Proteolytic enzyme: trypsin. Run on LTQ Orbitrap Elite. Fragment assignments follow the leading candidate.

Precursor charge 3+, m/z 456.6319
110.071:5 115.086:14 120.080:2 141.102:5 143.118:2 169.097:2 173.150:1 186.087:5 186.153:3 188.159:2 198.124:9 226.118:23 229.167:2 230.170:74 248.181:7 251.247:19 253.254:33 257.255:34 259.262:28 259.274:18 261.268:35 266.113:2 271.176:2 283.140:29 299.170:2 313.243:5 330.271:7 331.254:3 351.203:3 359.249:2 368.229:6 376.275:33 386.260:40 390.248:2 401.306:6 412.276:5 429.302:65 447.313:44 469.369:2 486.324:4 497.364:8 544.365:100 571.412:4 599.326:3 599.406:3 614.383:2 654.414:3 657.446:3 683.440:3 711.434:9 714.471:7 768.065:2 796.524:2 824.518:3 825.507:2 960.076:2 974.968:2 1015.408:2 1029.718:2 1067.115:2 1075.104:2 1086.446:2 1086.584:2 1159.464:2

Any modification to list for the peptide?
Yes, namely a TMT 6/10/11-plex tag on K2 and a TMT 6/10/11-plex tag on K9.

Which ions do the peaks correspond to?
376.275 = y(1) | 447.313 = y(2) | 544.365 = y(3) | 657.446 = y(4) | 714.471 = y(5) | 429.302 = b(2) | 654.414 = b(4) | 711.434 = b(5) | 824.518 = b(6) | 359.249 = y(1)-NH3 | 825.507 = y(6)-NH3 | 412.276 = b(2)-NH3 | 401.306 = a(2) | 683.440 = a(5) | 796.524 = a(6) | 283.140 = internal-PQG | 299.170 = internal-QGL | 230.170 = tag ion

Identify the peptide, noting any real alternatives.
  AK[+229.1629]PQGLPAK[+229.1629] (confidence 0.99)

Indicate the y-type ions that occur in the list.
y1, y2, y3, y4 and y5.

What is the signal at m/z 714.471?
The m/z 714.471 peak is y(5), meaning the last 5 residues (GLPAK), charge 1+.